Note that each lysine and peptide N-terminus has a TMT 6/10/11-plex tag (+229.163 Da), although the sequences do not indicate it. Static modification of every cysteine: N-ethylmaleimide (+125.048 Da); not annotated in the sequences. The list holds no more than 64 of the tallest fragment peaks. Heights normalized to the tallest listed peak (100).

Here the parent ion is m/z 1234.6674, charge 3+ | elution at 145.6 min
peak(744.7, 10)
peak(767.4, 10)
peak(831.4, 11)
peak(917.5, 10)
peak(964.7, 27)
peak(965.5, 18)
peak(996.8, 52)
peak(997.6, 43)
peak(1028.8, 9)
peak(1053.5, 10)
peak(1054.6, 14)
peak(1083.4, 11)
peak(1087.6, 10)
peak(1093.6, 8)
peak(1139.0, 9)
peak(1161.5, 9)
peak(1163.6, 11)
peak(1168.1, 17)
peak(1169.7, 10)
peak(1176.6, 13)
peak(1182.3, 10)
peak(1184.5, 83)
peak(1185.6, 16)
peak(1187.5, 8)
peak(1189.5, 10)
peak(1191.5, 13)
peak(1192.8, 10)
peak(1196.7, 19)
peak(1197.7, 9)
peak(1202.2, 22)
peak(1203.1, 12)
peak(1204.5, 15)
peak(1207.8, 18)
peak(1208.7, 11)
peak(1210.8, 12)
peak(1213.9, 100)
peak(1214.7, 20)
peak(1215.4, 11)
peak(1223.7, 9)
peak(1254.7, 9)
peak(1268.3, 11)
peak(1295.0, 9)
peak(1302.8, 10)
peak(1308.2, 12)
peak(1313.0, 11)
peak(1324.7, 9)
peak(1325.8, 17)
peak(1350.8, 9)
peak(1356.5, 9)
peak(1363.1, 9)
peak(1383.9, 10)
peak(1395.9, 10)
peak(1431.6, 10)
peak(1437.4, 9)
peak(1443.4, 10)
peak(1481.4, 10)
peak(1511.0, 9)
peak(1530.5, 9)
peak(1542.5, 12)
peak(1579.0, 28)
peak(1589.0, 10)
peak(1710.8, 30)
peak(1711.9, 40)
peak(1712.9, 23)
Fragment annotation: y16^2 at 996.8 | b14 at 1710.8 | b13-NH3 at 1579.0 | y7 at 1196.7 | y20^2 at 1210.8 | y5 at 831.4 | b11 at 1395.9 | y9 at 1324.7 | y7 13C at 1197.7
Proposed peptide: VIQLGTLVDNLTVDPATGDILAGCHPNPM(ox)K, highly likely
PTMs: oxidation on M29
Chemical formula: C157[13C]8H271N39[15N]2O50S2
Calculated monoisotopic mass: 3700.9574 Da
Precursor mass error: +6.2 ppm
Share of listed intensity explained: 17%
Bonds covered: 6 of 29
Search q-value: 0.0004
Source protein: Serum paraoxonase/lactonase 3 (Pon3, Q62087)
Species: Mus musculus
Precursor neutral mass: 3700.980 Da
Residues the ladder does not order: V1-N10, T12-D14, P15-L21, A22-G23, C24-H25, P26-K30

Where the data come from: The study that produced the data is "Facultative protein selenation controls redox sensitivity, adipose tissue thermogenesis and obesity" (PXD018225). The biological source of the sample is Mus musculus. enzyme=trypsin. Instrument and fragmentation method: LTQ Orbitrap Velos, CID. Fragment m/z values are accurate only to about 0.5.